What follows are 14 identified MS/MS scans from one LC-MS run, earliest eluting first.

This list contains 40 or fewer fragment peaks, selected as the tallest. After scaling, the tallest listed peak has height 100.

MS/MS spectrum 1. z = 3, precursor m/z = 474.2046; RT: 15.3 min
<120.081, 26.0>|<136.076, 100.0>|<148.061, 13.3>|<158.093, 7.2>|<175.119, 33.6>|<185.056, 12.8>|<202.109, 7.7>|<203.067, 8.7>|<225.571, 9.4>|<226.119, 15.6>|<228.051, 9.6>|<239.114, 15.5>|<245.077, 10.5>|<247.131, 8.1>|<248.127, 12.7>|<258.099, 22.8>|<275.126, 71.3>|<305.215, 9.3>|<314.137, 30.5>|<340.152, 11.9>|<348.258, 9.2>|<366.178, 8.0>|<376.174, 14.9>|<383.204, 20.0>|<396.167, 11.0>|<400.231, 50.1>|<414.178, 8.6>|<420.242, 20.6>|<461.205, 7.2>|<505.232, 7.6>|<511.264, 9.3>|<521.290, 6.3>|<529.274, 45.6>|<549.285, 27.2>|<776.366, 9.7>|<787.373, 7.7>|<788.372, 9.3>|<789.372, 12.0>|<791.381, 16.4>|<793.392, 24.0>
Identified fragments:
175.119: y1 +R
400.231: y3 +PQ
529.274: y4 +E
787.373: y6 +EE
158.093: y1-NH3
383.204: y3-NH3
511.264: y4-H2O
Candidates, best first:
#1 (+42.01)-M(+15.99)ATGSGAEEEPQR - 90%
Calculated monoisotopic mass: 1419.5936 Da; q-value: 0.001; Taxon: Rattus norvegicus

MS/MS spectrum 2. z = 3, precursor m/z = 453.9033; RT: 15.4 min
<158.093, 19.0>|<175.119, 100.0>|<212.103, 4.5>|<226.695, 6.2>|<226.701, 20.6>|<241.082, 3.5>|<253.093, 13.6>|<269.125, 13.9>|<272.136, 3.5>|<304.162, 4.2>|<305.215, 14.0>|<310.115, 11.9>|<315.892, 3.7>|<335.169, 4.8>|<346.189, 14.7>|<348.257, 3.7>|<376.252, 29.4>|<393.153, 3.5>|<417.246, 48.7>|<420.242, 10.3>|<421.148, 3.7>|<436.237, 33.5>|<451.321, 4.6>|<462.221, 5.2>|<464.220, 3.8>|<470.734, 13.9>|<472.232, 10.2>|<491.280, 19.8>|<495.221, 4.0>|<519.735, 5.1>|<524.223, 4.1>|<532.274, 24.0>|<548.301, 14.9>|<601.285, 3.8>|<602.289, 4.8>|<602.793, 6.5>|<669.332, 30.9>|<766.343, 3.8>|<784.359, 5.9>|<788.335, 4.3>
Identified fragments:
175.119: y1 +R
304.162: y2 +E
417.246: y3 +L
532.274: y4 +D
669.332: y5 +H
335.169: y5^2
784.359: y6 +D
470.734: y7^2 +R
420.242: b1 +(+304.21)-D
346.189: b3^2 +RD
472.232: b5^2 +HD
158.093: y1-NH3
766.343: y6-H2O
462.221: y7-NH3^2
253.093: int(DH)
272.136: int(RD)
495.221: int(HDLE)
524.223: int(RDHD)
305.215: cleaved tag
Candidates, best first:
#1 (+304.21)-DRDHDLER - 99%
Calculated monoisotopic mass: 1358.6863 Da; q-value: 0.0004

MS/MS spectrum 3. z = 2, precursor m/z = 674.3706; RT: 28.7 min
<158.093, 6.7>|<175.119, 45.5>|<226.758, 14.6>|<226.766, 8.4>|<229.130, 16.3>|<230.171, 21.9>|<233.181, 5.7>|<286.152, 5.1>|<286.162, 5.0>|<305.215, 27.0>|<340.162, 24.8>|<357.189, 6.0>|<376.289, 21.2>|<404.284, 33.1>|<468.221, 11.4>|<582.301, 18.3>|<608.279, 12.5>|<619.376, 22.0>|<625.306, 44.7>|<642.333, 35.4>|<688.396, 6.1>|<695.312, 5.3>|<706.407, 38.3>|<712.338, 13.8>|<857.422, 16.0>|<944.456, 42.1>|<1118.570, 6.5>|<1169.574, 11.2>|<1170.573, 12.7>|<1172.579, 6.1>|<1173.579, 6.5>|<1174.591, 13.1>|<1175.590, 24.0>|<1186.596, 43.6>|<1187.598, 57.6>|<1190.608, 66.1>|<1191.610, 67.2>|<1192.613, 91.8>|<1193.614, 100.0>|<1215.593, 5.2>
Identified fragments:
175.119: y1 +R
642.333: y6
857.422: y9 +GAS
944.456: y10 +S
404.284: b1 +(+304.21)-V
619.376: b4 +SGA
706.407: b5 +S
158.093: y1-NH3
286.152: y2-NH3
625.306: y6-NH3
712.338: y7-NH3
688.396: b5-H2O
376.289: a1
340.162: int(PGGQ)
468.221: int(PGGQQ)
305.215: cleaved tag
Candidates, best first:
#1 (+304.21)-VSGASPGGQQR - 99%
Calculated monoisotopic mass: 1346.7227 Da; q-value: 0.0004; Taxon: Rattus norvegicus

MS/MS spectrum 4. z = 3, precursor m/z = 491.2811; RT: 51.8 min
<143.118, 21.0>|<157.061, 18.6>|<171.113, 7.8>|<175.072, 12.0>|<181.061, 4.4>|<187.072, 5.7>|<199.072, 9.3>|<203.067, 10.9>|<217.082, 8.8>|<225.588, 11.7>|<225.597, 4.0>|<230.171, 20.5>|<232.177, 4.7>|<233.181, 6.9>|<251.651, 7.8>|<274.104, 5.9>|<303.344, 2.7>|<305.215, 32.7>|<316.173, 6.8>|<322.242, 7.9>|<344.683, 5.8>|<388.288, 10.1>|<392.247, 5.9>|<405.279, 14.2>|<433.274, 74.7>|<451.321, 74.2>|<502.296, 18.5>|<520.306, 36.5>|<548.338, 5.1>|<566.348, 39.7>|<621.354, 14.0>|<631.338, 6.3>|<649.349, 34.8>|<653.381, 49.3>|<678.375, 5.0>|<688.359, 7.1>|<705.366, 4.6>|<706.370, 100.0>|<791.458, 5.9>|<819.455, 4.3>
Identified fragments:
451.321: y1 +K(+304.21)
566.348: y2 +D
653.381: y3 +S
433.274: b1 +(+304.21)-Q
520.306: b2 +S
649.349: b3 +E
706.370: b4 +G
819.455: b5 +L
548.338: y2-H2O
502.296: b2-H2O
631.338: b3-H2O
688.359: b4-H2O
405.279: a1
621.354: a3
678.375: a4
791.458: a5
143.118: int(GL-CO)
171.113: int(GL)
175.072: int(SD-CO)
187.072: int(EG)
199.072: int(SE-H2O)
203.067: int(SD)
217.082: int(SE)
274.104: int(SEG)
305.215: cleaved tag
Candidates, best first:
#1 (+304.21)-QSEGLSDK(+304.21) - 99%
Calculated monoisotopic mass: 1470.8175 Da; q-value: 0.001; Taxon: Rattus norvegicus

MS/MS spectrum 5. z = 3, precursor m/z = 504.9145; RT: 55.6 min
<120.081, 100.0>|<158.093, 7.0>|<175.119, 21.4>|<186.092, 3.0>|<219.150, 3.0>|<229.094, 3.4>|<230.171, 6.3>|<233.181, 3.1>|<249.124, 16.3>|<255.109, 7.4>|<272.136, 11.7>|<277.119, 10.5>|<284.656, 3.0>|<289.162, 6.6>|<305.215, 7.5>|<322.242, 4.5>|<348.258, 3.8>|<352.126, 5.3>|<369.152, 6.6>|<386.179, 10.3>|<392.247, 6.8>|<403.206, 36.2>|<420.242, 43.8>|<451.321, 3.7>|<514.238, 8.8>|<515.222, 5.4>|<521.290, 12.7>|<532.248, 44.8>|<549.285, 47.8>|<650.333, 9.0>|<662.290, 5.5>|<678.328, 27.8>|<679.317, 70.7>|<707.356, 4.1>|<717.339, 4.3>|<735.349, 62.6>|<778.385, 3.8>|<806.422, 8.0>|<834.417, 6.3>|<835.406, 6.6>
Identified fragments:
175.119: y1 +R
289.162: y2 +N
403.206: y3 +N
532.248: y4 +E
679.317: y5 +F
778.385: y6 +V
835.406: y7 +G
420.242: b1 +(+304.21)-D
549.285: b2 +E
678.328: b3 +E
735.349: b4 +G
834.417: b5 +V
158.093: y1-NH3
272.136: y2-NH3
386.179: y3-NH3
514.238: y4-H2O
515.222: y4-NH3
662.290: y5-NH3
717.339: b4-H2O
392.247: a1
521.290: a2
650.333: a3
707.356: a4
806.422: a5
229.094: int(NN)
249.124: int(FE-CO)
277.119: int(FE)
120.081: Imm-F
305.215: cleaved tag
Candidates, best first:
#1 (+304.21)-DEEGVFENNR - 99%
Calculated monoisotopic mass: 1511.7177 Da; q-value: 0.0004

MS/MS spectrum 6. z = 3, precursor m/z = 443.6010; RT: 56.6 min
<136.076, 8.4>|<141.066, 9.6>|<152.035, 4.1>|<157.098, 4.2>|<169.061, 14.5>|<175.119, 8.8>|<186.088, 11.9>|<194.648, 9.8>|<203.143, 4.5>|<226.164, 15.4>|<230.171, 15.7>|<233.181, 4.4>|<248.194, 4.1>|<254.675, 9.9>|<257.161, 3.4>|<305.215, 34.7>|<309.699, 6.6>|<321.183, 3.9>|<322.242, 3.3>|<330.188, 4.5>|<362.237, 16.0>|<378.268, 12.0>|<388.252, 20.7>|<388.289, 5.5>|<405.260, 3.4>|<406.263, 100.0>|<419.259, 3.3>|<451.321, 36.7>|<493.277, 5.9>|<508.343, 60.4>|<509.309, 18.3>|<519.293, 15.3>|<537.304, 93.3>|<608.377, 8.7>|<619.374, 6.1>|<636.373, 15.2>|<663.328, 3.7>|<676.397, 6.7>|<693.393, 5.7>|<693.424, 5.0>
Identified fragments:
451.321: y1 +K(+304.21)
226.164: y1^2
508.343: y2 +G
254.675: y2^2
693.424: y4 +GQ
406.263: b1 +(+304.21)-T
537.304: b2 +M
636.373: b3 +V
693.393: b4 +G
619.374: y3-NH3
676.397: y4-NH3
519.293: b2-H2O
378.268: a1
509.309: a2
608.377: a3
157.098: int(VG)
186.088: int(GQ)
305.215: cleaved tag
Candidates, best first:
#1 (+304.21)-TMVGQGK(+304.21) - 98%
Calculated monoisotopic mass: 1327.7779 Da; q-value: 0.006

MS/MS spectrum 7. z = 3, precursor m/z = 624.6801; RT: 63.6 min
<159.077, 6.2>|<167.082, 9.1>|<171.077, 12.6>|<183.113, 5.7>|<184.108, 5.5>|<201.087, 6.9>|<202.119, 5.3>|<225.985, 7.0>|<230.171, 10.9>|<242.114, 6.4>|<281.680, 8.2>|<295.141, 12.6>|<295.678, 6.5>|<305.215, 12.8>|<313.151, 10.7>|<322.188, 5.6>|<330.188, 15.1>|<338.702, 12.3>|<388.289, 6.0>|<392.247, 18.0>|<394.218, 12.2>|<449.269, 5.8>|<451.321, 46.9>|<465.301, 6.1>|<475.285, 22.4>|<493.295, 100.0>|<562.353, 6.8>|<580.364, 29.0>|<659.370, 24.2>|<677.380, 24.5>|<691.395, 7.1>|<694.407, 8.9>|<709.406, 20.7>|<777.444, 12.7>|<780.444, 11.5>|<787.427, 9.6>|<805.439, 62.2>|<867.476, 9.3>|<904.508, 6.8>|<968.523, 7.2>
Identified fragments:
451.321: y1 +K(+304.21)
580.364: y2 +E
709.406: y3 +E
780.444: y4 +A
867.476: y5 +S
968.523: y6 +T
392.247: b1 +(+304.21)-S
493.295: b2 +T
677.380: b4 +PS
805.439: b5 +Q
904.508: b6 +V
281.680: y2-H2O^2
691.395: y3-H2O
475.285: b2-H2O
659.370: b4-H2O
787.427: b5-H2O
465.301: a2
562.353: a3
777.444: a5
159.077: int(SA)
201.087: int(AE)
295.141: int(PSQ-H2O)
313.151: int(PSQ)
305.215: cleaved tag
Candidates, best first:
#1 (+304.21)-STPSQVTSAEEK(+304.21) - 99%
Calculated monoisotopic mass: 1871.0133 Da; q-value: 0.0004

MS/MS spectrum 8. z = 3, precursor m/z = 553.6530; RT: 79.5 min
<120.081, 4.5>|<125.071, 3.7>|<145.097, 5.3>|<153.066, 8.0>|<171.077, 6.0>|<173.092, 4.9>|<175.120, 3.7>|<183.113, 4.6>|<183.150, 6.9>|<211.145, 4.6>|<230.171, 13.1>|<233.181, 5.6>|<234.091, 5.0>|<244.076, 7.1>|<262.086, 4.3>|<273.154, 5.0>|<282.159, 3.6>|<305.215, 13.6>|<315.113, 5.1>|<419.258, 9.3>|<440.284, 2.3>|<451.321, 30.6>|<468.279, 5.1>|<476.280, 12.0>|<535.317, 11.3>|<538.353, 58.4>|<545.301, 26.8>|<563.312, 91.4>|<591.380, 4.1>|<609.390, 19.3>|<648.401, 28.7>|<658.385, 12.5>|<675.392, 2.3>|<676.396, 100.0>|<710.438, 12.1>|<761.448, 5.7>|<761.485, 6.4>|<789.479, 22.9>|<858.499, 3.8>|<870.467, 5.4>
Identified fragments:
451.321: y1 +K(+304.21)
538.353: y2 +S
609.390: y3 +A
710.438: y4 +T
870.467: y5 +C(+57.02)
419.258: b1 +(+304.21)-N
476.280: b2 +G
563.312: b3 +S
676.396: b4 +L
789.479: b5 +I
591.380: y3-H2O
545.301: b3-H2O
658.385: b4-H2O
535.317: a3
648.401: a4
761.485: a5
145.097: int(TA-CO)
173.092: int(TA)
234.091: int(C(+57.02)T-CO)
244.076: int(C(+57.02)T-H2O)
262.086: int(C(+57.02)T)
305.215: cleaved tag
Candidates, best first:
#1 (+304.21)-NGSLIC(+57.02)TASK(+304.21) - 99%
Calculated monoisotopic mass: 1657.9318 Da; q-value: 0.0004; Taxon: Rattus norvegicus

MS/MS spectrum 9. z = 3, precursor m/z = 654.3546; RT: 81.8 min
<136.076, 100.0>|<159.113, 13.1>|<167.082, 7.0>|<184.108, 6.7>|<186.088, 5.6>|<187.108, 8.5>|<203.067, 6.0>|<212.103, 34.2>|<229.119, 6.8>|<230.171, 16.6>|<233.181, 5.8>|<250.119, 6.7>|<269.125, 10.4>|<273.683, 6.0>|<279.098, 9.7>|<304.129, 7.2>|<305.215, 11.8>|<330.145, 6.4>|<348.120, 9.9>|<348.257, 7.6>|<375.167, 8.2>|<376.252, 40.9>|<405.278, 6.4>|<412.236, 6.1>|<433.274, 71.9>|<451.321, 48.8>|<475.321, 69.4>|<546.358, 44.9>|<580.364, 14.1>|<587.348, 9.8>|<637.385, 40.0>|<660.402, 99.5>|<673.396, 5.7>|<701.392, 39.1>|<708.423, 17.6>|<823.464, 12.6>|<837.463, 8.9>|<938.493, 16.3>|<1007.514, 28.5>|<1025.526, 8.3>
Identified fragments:
451.321: y1 +K(+304.21)
580.364: y2 +E
637.385: y3 +G
708.423: y4 +A
837.463: y5 +E
376.252: b1 +(+304.21)-A
475.321: b2 +V
546.358: b3 +A
660.402: b4 +N
823.464: b5 +Y
938.493: b6 +D
1025.526: b7 +S
1007.514: b7-H2O
348.257: a1
159.113: int(SV-CO)
186.088: int(AN)
187.108: int(SV)
203.067: int(DS)
229.119: int(VE)
279.098: int(YD)
136.076: Imm-Y
305.215: cleaved tag
Candidates, best first:
#1 (+304.21)-AVANYDSVEAGEK(+304.21) - 99%
Calculated monoisotopic mass: 1960.0399 Da; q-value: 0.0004; Taxon: Rattus norvegicus

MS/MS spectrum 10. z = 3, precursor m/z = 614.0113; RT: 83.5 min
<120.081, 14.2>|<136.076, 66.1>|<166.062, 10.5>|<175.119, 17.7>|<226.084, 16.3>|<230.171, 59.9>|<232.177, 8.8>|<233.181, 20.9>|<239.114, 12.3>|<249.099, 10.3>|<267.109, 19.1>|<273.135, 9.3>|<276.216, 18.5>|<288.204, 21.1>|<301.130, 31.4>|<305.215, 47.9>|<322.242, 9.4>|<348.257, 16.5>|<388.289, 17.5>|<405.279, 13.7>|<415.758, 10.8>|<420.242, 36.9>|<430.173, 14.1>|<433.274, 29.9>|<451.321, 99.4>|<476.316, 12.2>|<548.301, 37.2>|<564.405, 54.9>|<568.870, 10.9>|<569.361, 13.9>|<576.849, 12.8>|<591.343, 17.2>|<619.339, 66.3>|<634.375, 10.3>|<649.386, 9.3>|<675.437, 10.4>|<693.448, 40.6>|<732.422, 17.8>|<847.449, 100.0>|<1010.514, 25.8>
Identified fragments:
451.321: y1 +K(+304.21)
564.405: y2 +L
693.448: y3 +E
415.758: y4^2 +H
420.242: b1 +(+304.21)-D
548.301: b2 +Q
619.339: b3 +A
732.422: b4 +I
847.449: b5 +D
1010.514: b6 +Y
675.437: y3-H2O
591.343: a3
239.114: int(HE-CO)
249.099: int(HE-H2O)
267.109: int(HE)
273.135: int(YH-CO)
301.130: int(YH)
430.173: int(YHE)
136.076: Imm-Y
305.215: cleaved tag
Candidates, best first:
#1 (+304.21)-DQAIDYHELK(+304.21) - 99%
Calculated monoisotopic mass: 1839.0024 Da; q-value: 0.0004; Taxon: Rattus norvegicus

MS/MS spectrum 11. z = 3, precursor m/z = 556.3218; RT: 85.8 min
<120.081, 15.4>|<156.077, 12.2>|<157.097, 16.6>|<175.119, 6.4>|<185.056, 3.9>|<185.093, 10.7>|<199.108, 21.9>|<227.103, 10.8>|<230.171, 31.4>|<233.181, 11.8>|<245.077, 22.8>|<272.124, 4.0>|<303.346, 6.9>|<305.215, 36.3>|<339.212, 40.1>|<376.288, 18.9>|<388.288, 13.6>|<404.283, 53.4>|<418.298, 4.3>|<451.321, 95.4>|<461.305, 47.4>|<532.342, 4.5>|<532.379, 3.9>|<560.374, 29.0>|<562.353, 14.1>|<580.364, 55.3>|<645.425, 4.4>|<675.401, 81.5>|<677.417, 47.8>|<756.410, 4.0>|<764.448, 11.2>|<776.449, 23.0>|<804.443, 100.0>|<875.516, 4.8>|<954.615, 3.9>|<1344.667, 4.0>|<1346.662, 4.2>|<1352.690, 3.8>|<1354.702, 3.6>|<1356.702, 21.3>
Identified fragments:
451.321: y1 +K(+304.21)
580.364: y2 +E
677.417: y3 +P
339.212: y3^2
764.448: y4 +S
404.283: b1 +(+304.21)-V
461.305: b2 +G
560.374: b3 +V
675.401: b4 +D
804.443: b5 +E
562.353: y2-H2O
376.288: a1
532.379: a3
776.449: a5
157.097: int(GV)
185.093: int(SP)
199.108: int(PE-CO)
227.103: int(PE)
245.077: int(DE)
272.124: int(GVD)
305.215: cleaved tag
Candidates, best first:
#1 (+304.21)-VGVDEVSPEK(+304.21) - 99%
Calculated monoisotopic mass: 1665.9434 Da; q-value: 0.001; Taxon: Rattus norvegicus

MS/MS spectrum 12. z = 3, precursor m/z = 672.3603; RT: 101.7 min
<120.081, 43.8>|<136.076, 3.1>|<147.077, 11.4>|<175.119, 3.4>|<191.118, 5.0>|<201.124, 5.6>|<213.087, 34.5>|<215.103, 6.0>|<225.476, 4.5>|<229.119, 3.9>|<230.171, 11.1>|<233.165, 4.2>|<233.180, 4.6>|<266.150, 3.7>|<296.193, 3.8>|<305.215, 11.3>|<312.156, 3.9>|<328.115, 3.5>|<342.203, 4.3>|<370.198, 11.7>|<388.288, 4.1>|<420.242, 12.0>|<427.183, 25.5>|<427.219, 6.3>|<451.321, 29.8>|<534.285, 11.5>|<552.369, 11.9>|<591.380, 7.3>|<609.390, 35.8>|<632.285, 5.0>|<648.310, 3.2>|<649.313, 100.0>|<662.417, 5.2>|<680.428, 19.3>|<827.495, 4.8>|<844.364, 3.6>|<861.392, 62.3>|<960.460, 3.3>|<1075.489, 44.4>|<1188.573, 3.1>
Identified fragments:
451.321: y1 +K(+304.21)
552.369: y2 +T
609.390: y3 +G
680.428: y4 +A
827.495: y5 +F
420.242: b1 +(+304.21)-D
534.285: b2 +N
649.313: b3 +D
861.392: b5 +PD
960.460: b6 +V
1075.489: b7 +D
1188.573: b8 +L
591.380: y3-H2O
296.193: y3-H2O^2
662.417: y4-H2O
632.285: b3-NH3
844.364: b5-NH3
201.124: int(DL-CO)
213.087: int(DP)
215.103: int(DV)
229.119: int(DL)
312.156: int(PDV)
328.115: int(DPD)
427.183: int(DPDV)
120.081: Imm-F
305.215: cleaved tag
Candidates, best first:
#1 (+304.21)-DNDPDVDLFAGTK(+304.21) - 99%
Calculated monoisotopic mass: 2014.0504 Da; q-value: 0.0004

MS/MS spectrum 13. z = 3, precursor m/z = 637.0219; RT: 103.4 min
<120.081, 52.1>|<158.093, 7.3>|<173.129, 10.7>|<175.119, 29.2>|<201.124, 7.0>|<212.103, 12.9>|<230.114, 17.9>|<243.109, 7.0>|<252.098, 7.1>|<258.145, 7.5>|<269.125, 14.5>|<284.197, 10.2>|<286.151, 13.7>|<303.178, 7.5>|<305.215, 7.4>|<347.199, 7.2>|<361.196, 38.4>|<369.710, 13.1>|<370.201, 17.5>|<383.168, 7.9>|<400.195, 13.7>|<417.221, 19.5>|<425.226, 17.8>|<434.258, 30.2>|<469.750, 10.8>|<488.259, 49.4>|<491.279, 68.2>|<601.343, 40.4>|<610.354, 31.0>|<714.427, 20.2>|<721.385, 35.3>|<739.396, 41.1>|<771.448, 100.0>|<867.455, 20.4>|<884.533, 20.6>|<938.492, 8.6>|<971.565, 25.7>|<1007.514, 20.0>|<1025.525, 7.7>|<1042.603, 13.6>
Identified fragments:
175.119: y1 +R
303.178: y2 +Q
417.221: y3 +N
488.259: y4 +A
601.343: y5 +L
714.427: y6 +L
771.448: y7 +G
884.533: y8 +L
971.565: y9 +S
1042.603: y10 +A
434.258: b1 +(+304.21)-E
491.279: b2 +G
739.396: b4 +FT
867.455: b5 +Q
938.492: b6 +A
1025.525: b7 +S
158.093: y1-NH3
286.151: y2-NH3
400.195: y3-NH3
721.385: b4-H2O
1007.514: b7-H2O
610.354: a3
173.129: int(SL-CO)
201.124: int(SL)
212.103: int(TQ-H2O)
230.114: int(TQ)
243.109: int(NQ)
258.145: int(SLG)
284.197: int(LGL)
120.081: Imm-F
305.215: cleaved tag
Candidates, best first:
#1 (+304.21)-EGFTQASLGLLANQR - 99%
Calculated monoisotopic mass: 1908.0390 Da; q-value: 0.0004; Taxon: Rattus norvegicus

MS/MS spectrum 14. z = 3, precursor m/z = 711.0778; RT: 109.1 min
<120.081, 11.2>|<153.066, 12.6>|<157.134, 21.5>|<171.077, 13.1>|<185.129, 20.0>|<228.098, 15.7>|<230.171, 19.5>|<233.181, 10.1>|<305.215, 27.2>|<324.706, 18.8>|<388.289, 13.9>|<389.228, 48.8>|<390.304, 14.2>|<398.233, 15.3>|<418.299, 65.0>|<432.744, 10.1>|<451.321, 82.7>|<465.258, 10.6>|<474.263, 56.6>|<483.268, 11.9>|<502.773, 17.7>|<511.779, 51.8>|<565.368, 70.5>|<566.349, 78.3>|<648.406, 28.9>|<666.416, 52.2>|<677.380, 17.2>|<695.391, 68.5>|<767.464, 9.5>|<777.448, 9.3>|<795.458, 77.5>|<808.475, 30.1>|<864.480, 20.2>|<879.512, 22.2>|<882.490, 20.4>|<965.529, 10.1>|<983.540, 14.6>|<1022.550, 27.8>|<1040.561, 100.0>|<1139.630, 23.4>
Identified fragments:
451.321: y1 +K(+304.21)
566.349: y2 +D
695.391: y3 +E
808.475: y4 +L
879.512: y5 +A
418.299: b1 +(+304.21)-L
565.368: b2 +F
666.416: b3 +T
795.458: b4 +E
882.490: b5 +S
983.540: b6 +T
1040.561: b7 +G
1139.630: b8 +V
677.380: y3-H2O
648.406: b3-H2O
777.448: b4-H2O
864.480: b5-H2O
965.529: b6-H2O
1022.550: b7-H2O
390.304: a1
767.464: a4
157.134: int(LA-CO)
185.129: int(LA)
120.081: Imm-F
305.215: cleaved tag
Candidates, best first:
#1 (+304.21)-LFTESTGVLALEDK(+304.21) - 99%
Calculated monoisotopic mass: 2130.2069 Da; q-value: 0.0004

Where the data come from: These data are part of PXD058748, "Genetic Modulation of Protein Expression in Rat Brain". Derived from Rattus norvegicus. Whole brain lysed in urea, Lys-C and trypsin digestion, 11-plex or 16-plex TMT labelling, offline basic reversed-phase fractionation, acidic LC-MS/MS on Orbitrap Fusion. Recorded for this sample: material: whole brain. enzyme=trypsin. Precursors were fragmented using HCD; instrument: Orbitrap Fusion.